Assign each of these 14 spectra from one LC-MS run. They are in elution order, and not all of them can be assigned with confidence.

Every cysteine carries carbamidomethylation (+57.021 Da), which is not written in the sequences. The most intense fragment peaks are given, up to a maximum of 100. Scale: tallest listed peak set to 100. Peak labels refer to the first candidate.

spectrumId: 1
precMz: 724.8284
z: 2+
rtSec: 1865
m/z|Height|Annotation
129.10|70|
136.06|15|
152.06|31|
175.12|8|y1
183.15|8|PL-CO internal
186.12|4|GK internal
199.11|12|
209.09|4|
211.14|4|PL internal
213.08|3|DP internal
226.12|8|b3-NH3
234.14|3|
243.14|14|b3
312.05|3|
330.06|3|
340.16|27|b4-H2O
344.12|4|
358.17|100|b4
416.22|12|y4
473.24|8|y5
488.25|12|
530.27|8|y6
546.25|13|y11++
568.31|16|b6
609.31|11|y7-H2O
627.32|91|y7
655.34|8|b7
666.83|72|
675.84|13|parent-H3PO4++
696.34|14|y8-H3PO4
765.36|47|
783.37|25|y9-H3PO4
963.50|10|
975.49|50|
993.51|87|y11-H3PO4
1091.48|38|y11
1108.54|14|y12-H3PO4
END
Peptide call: GGKDPLSS(ph)PGGPGSR
Certainty: 99%

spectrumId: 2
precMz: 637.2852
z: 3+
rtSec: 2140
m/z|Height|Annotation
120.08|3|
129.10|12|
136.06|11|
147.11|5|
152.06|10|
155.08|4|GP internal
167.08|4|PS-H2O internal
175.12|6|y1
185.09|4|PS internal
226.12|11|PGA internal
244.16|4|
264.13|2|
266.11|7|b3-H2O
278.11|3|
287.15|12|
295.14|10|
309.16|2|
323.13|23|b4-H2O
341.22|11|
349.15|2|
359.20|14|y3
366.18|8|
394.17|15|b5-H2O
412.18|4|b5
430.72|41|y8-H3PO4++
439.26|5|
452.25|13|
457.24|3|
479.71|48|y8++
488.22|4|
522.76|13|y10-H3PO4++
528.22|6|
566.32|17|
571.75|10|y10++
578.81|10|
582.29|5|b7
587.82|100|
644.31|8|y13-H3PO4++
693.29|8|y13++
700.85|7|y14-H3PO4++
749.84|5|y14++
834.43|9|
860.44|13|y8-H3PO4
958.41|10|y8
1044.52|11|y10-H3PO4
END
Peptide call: EGPGALGGEPSPPTHS(ph)PSR
Certainty: 80%
Next best: EGPGALGGEPSPPT(ph)HSPSR [10%]
Too few site-determining ions to place the modification firmly.

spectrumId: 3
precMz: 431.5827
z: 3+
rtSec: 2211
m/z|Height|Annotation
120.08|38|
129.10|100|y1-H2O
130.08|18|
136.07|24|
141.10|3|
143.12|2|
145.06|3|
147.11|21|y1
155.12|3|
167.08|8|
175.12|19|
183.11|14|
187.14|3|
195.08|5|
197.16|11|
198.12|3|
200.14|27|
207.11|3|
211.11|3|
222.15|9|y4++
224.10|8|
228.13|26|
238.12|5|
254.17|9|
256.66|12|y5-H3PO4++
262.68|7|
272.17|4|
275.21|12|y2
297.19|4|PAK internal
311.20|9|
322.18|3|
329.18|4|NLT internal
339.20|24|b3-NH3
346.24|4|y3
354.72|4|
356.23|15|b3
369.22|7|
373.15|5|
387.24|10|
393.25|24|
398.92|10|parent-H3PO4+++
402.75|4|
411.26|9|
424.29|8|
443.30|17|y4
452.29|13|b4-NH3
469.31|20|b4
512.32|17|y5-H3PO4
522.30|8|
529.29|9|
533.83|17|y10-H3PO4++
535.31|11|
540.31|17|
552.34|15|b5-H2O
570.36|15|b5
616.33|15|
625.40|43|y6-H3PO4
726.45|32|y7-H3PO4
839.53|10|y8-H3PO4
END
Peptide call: KLNLTLS(ph)PAKK
Certainty: 99%

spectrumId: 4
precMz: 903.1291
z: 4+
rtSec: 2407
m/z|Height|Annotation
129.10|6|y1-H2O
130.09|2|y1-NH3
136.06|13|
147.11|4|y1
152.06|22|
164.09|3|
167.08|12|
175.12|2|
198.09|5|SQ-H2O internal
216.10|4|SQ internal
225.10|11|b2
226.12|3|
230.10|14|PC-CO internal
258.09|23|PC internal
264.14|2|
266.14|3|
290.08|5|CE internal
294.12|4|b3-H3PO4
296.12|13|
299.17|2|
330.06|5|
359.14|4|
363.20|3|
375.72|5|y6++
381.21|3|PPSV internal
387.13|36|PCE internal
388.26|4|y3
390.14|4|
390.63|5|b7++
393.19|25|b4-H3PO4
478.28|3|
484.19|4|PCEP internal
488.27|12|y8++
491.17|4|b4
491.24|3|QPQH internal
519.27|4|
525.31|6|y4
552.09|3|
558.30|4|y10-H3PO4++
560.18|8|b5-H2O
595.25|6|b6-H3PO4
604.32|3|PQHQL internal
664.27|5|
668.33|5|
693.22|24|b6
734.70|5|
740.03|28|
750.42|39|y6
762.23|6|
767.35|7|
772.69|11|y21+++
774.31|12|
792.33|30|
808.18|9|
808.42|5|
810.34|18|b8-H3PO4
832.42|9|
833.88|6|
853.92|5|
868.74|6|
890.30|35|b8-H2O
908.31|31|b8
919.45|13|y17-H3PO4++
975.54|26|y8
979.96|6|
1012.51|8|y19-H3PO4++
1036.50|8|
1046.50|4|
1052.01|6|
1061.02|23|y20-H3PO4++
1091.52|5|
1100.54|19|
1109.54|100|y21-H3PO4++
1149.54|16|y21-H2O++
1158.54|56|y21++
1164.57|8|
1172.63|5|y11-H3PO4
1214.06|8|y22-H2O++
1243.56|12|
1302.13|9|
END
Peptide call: HSS(ph)VSDSQPCEPPSVGTEYSQGAS(ph)PQPQHQLK
Certainty: 75%
Next best: HS(ph)SVSDSQPCEPPSVGTEYSQGAS(ph)PQPQHQLK [10%]; HSSVS(ph)DSQPCEPPSVGTEYSQGAS(ph)PQPQHQLK [5%]
Too few site-determining ions to place the modification firmly.

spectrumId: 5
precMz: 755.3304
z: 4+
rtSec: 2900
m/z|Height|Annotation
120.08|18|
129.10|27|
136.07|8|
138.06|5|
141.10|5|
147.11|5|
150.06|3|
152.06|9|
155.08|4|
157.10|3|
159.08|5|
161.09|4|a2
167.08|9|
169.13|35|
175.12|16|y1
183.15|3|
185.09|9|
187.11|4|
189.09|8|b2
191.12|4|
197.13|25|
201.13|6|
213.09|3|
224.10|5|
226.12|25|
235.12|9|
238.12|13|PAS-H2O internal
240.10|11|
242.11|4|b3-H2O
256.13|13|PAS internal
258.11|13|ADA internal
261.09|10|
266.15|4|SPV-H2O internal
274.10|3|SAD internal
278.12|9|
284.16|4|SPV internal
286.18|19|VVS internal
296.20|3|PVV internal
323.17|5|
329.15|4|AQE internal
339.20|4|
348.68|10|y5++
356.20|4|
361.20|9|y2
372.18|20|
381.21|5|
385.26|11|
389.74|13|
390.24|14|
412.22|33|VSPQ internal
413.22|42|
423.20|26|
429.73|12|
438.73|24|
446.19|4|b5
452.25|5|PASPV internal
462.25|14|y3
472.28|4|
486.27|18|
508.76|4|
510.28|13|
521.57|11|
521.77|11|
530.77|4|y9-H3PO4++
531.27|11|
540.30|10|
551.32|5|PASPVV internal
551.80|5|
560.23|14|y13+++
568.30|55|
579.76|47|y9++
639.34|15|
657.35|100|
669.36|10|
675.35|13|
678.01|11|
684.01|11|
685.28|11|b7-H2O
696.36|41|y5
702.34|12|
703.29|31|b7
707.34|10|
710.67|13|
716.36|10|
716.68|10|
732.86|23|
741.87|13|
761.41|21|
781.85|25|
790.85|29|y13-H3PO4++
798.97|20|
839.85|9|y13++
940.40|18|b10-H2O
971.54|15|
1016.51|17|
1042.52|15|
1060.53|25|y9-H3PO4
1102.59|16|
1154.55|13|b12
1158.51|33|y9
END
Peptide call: TSADAQEPASPVVSPQQS(ph)PPTS(ph)PHTWR
Certainty: 60%
Next best: TSADAQEPASPVVSPQQS(ph)PPT(ph)SPHTWR [10%]; TSADAQEPASPVVS(ph)PQQSPPTS(ph)PHTWR [10%]; TSADAQEPAS(ph)PVVSPQQSPPTS(ph)PHTWR [5%]; none of these [15%]
Too few site-determining ions to place the modification firmly.

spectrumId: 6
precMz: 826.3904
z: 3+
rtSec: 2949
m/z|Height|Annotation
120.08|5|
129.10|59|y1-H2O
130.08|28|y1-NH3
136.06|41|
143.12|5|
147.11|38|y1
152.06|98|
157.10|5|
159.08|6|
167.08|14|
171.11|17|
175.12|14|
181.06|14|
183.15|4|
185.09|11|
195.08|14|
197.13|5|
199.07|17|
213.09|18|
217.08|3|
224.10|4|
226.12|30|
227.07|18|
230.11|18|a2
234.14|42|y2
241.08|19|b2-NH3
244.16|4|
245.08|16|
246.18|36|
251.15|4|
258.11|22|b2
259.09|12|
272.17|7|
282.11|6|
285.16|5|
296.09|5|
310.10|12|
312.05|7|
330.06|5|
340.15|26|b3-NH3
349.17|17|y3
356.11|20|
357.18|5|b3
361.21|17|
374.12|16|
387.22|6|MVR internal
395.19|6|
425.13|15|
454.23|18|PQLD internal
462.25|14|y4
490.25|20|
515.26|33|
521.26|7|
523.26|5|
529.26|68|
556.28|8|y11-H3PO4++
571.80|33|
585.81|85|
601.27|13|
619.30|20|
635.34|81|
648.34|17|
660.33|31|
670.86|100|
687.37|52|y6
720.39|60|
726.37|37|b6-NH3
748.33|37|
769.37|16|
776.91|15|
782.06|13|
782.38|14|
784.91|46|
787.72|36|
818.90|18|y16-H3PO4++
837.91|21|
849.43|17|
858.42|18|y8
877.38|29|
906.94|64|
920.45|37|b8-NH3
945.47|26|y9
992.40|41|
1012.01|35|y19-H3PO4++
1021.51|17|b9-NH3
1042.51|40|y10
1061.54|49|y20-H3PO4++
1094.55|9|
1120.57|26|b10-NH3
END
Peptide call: QEVMVRPPTVMS(ph)PSGNPQLDSK
Certainty: 98%

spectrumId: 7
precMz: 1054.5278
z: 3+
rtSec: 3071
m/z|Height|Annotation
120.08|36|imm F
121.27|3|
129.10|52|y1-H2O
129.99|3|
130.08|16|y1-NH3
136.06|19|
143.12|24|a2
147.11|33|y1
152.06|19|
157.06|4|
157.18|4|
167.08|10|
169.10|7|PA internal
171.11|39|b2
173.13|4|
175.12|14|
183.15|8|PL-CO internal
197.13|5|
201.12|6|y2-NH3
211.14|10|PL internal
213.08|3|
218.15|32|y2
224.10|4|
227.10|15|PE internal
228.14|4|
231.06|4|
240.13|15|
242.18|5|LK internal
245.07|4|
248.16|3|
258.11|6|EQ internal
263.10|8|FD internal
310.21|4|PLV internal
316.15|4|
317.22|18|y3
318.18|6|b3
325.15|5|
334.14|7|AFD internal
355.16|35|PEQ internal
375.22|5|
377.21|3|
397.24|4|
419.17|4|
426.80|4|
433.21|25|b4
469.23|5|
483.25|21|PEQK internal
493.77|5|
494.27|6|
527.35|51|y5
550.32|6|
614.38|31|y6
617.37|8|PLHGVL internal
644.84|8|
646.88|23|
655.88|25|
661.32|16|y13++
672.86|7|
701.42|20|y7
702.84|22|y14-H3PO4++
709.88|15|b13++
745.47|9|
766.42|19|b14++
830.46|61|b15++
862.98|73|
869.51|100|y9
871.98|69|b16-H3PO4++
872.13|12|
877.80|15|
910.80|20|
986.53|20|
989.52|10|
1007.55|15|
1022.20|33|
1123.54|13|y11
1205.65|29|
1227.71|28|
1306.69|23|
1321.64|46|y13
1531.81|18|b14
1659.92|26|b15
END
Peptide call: VAFDPEQKPLHGVLKT(ph)PTSS(ph)PASSPLVAK
Certainty: 80%
Next best: VAFDPEQKPLHGVLKT(ph)PTS(ph)SPASSPLVAK [15%]
Too few site-determining ions to place the modification firmly.

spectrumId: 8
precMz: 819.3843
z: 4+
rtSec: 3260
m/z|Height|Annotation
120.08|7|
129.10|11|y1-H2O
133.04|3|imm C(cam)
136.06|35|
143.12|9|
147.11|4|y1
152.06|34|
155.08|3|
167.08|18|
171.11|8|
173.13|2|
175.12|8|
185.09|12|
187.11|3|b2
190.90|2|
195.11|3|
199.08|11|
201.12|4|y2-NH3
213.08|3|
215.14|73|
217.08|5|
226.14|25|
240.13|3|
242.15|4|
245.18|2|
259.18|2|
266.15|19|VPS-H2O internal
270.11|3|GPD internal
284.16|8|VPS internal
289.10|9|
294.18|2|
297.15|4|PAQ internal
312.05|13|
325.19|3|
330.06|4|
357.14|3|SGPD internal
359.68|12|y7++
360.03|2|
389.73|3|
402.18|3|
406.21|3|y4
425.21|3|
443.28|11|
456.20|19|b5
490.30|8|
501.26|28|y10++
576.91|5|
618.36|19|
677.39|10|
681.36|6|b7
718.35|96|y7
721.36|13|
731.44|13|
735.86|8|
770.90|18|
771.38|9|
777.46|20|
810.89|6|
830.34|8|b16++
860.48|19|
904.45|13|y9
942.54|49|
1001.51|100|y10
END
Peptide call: VSGPDPKPGSNCS(ph)PAQSVLSEVPSVPTNGMAK
Certainty: 65%
Next best: VSGPDPKPGS(ph)NCSPAQSVLSEVPSVPTNGMAK [15%]; none of these [20%]
Too few site-determining ions to place the modification firmly.

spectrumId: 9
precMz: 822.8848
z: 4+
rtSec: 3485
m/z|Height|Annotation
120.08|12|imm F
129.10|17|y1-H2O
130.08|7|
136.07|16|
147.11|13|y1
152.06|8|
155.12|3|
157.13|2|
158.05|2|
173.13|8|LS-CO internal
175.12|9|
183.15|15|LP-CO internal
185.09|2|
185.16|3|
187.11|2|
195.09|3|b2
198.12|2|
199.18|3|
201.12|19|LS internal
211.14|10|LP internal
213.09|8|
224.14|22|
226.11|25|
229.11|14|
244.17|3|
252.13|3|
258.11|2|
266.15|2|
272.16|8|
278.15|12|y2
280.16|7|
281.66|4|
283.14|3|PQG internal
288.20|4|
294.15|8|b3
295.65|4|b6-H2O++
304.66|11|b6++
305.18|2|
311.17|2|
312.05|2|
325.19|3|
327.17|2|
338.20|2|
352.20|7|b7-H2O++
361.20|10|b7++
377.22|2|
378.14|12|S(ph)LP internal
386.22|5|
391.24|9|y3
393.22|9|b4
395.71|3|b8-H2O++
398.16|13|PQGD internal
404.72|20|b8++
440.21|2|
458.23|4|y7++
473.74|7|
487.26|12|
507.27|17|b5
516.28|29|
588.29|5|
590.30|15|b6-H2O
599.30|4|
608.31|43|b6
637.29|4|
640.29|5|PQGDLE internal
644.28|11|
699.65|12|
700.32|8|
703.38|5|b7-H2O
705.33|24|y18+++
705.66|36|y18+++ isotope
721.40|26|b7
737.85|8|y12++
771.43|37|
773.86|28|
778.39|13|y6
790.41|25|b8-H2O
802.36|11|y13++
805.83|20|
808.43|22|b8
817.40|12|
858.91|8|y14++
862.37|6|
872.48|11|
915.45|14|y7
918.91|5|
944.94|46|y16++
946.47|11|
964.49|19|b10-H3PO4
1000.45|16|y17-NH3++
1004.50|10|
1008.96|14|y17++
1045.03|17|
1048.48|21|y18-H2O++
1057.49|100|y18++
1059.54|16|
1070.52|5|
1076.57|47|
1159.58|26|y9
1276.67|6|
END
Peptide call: HGVVNTLSSS(ph)LPQGDLESNNPFHCNILMK
Certainty: 55%
Next best: HGVVNTLSS(ph)SLPQGDLESNNPFHCNILMK [40%]
Too few site-determining ions to place the modification firmly.

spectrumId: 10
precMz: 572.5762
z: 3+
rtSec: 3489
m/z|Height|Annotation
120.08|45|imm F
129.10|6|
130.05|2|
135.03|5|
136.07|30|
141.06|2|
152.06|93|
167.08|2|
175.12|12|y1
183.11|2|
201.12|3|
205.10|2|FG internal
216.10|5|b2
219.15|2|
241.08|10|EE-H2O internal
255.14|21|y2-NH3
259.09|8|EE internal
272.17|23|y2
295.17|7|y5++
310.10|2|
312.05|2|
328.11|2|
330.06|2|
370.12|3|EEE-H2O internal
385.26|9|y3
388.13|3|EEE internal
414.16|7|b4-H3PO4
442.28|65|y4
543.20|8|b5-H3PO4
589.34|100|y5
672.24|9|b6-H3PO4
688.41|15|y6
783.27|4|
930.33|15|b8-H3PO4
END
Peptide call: SQS(ph)EEEEEVFGIPR
Certainty: 90%
Next best: S(ph)QSEEEEEVFGIPR [5%]
Too few site-determining ions to place the modification firmly.

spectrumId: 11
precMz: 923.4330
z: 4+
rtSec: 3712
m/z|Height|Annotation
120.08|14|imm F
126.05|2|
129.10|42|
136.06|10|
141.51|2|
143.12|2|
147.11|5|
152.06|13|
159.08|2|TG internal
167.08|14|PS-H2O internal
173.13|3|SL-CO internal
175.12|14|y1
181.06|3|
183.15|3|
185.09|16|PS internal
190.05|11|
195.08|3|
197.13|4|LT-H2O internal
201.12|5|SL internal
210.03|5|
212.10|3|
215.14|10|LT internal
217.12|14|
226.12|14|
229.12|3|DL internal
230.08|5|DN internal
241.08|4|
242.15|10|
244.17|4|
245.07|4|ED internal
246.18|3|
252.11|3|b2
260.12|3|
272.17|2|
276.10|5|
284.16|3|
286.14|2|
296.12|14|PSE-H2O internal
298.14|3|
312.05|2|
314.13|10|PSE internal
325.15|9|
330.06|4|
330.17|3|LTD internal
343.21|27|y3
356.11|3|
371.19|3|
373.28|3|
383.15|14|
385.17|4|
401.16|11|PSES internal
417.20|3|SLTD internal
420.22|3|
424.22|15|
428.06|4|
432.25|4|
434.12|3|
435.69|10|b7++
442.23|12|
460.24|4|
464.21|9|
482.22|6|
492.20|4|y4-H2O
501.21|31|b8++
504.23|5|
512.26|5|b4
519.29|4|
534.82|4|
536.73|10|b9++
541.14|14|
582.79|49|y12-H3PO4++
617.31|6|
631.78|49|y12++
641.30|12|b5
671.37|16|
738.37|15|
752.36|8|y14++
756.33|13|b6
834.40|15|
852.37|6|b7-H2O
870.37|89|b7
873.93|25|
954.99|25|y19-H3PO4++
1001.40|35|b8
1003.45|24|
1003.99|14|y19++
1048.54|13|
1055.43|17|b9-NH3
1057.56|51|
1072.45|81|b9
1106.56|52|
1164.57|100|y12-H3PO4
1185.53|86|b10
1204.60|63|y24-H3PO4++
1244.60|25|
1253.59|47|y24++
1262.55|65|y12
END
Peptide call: HNLFEDNMALPSESVSSLTDLKPPTGSNQAS(ph)PAR
Certainty: 85%
Next best: none of these [15%]

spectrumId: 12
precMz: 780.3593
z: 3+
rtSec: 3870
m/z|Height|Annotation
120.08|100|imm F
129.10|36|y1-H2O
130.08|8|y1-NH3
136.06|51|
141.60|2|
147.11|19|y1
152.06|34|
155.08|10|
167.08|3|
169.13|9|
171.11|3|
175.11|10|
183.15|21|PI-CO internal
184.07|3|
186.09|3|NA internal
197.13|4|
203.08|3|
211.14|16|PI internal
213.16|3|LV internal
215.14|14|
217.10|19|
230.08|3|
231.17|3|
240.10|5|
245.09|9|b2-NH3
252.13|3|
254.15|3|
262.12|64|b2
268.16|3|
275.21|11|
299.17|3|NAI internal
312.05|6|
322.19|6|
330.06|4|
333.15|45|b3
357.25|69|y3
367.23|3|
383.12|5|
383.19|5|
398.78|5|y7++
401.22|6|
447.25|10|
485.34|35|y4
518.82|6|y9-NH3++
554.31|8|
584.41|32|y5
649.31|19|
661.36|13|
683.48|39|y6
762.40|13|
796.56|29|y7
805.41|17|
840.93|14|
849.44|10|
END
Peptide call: FNAIS(ph)S(ph)EDFDQELVVKPIK
Certainty: 90%

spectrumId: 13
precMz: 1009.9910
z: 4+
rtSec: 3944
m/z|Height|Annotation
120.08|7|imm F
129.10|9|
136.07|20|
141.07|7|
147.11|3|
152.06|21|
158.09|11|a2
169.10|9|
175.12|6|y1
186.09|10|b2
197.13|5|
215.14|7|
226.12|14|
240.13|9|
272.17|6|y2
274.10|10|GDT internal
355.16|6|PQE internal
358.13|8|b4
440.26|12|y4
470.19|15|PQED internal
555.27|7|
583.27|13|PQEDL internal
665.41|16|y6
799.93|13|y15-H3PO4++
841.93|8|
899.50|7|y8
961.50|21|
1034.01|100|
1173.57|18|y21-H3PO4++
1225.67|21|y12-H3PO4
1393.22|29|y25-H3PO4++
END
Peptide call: NAGDTLPQEDLPLTKPEMFENPLYGS(ph)LSSFPKPAPR
Certainty: 50%
Next best: NAGDTLPQEDLPLTKPEMFENPLYGSLS(ph)SFPKPAPR [35%]; none of these [15%]
Too few site-determining ions to place the modification firmly.

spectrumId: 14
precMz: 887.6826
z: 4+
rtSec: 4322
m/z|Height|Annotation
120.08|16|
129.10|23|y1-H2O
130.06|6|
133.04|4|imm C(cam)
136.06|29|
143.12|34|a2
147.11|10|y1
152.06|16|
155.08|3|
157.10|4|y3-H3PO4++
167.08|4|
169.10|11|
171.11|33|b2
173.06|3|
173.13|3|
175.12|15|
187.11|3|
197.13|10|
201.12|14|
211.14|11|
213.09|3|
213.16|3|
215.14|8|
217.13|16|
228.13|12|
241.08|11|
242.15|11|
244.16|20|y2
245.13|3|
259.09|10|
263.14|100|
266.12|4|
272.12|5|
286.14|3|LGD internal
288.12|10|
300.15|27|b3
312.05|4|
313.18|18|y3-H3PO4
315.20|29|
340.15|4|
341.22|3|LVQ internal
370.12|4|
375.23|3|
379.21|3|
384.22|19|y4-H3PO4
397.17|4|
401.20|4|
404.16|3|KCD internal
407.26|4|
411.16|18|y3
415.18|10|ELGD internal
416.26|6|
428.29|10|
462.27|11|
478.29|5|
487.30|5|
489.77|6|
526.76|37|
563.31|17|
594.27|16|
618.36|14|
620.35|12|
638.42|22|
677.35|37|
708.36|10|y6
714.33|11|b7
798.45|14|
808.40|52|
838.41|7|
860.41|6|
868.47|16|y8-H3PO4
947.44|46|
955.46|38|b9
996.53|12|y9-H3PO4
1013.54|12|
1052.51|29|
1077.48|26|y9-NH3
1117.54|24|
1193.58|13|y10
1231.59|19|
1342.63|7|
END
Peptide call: AVELGDELQIDAIDDQKCDILVQEELLAS(ph)PK
Certainty: 90%

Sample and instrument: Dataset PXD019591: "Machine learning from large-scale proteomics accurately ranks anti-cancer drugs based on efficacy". organism=Homo sapiens. The sample: material: cancer cell line. Protease used: trypsin. The experiment used Q Exactive Plus as its mass spectrometer.